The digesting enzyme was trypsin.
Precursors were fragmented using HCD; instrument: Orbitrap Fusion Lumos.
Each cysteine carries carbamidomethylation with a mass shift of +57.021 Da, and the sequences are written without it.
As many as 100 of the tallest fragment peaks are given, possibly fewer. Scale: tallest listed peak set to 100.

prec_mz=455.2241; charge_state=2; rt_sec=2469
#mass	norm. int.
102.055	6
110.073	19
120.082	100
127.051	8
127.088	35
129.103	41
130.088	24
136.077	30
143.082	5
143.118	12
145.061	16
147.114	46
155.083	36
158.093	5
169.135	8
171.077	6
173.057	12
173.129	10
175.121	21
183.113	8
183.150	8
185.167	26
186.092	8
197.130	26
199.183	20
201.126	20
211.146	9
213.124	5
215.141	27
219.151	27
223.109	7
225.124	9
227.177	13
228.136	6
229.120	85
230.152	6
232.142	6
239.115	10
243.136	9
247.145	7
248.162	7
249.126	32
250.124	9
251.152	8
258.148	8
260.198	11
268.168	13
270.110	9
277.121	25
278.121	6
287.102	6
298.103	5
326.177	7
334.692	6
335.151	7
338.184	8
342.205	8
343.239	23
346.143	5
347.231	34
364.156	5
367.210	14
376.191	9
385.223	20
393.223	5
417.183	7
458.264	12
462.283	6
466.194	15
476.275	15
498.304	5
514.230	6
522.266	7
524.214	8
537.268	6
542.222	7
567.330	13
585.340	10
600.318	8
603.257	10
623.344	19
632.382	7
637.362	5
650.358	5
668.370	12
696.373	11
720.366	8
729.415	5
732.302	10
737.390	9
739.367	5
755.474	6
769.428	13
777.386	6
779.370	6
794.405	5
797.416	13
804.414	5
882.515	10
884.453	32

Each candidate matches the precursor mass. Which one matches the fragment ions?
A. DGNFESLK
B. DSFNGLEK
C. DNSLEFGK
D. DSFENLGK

A.

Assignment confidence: almost certain, 99%
Ions assigned:
  147.114 y1
  260.198 y2
  347.231 y3
  476.275 y4
  623.344 y5
  737.390 y6
  794.405 y7
  173.057 b2
  287.102 b3
  129.103 y1-H2O
  130.088 y1-NH3
  458.264 y4-H2O
  720.366 y6-NH3
  777.386 y7-NH3
  145.061 a2
  346.143 FES-H2O internal
  364.156 FES internal
  102.055 E immonium
  120.082 F immonium